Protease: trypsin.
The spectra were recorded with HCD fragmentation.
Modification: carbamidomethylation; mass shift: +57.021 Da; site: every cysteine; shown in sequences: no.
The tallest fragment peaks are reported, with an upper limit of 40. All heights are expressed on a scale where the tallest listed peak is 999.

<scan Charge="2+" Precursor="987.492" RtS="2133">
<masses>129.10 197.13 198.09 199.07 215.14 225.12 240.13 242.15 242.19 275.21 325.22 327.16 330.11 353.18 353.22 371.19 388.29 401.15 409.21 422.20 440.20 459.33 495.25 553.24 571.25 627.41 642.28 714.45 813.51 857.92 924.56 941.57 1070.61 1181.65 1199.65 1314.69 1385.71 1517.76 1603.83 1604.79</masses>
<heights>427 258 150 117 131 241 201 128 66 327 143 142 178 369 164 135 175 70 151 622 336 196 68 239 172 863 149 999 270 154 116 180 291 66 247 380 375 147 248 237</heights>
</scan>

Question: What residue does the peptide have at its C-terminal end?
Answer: That is lysine (K).

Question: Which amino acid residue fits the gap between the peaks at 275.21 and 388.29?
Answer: The distance between the peaks is 113.08, which fits the residue mass of leucine or isoleucine (L/I), 113.08.

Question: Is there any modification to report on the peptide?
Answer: Yes, list deamidation on Q8.

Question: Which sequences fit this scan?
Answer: ELQSMADQ(deam)EQVSPAAIKK
Posterior probability: 0.99

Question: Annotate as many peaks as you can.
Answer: y2 275.21 | y3 388.29 | y4 459.33 | y6 627.41 | y7 714.45 | y8 813.51 | y9 941.57 | y10 1070.61 | y11 1199.65 | y12 1314.69 | y13 1385.71 | b3 371.19 | y1-H2O 129.10 | y11-H2O 1181.65 | y16-NH3^2 857.92 | b2-H2O 225.12 | b3-H2O 353.18 | b5-H2O 571.25 | b6-H2O 642.28 | a2 215.14 | internal PAA 240.13 | internal LQ 242.15 | internal IK 242.19 | internal SPAA 327.16 | internal PAAI 353.22

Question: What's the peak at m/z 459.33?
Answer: At m/z 459.33: y4, corresponding to the last 4 residues (AIKK), charge 1+.